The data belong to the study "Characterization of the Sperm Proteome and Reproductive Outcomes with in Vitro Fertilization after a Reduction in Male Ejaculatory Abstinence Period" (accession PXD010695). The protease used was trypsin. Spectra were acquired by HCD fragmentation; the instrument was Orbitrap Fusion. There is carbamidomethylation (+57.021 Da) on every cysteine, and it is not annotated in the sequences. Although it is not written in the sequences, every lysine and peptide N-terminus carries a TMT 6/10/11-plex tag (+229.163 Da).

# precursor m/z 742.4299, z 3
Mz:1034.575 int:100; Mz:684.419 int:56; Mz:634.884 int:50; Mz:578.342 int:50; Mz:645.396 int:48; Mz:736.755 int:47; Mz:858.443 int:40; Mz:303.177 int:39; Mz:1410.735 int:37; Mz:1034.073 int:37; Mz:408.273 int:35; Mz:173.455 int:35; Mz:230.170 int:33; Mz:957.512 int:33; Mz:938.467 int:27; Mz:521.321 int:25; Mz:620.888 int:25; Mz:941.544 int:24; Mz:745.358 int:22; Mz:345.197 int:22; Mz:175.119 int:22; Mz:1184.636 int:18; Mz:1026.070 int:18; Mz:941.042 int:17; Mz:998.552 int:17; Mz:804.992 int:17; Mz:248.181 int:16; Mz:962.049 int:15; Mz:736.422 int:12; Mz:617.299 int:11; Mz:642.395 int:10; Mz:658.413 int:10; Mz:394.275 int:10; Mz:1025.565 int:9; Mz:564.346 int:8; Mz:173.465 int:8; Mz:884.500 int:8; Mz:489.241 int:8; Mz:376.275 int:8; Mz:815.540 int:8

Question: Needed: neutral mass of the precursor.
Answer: Result 2224.268 Da; calc: (m/z − 1.00728) × 3.

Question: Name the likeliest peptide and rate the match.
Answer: DLKPENIVLQQGEQR
ID confidence: 0.99
Alternative assignments: n/a

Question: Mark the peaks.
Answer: y1 (175.119), whole tag (230.170), y2 (303.177), b1 (345.197), b3 2+ (408.273), y4 (489.241), b5 2+ (521.321), b6 2+ (578.342), y5 (617.299), b7 2+ (634.884), b8 2+ (684.419), precursor-H2O 3+ (736.422), precursor-NH3 3+ (736.755), y6 (745.358), b10 2+ (804.992), b3 (815.540), y7 (858.443), y13 2+ (884.500), y14 2+ (941.042), y14 2+ isotope (941.544), y8 (957.512), b13 2+ (962.049), y10 (1184.636), y12 (1410.735)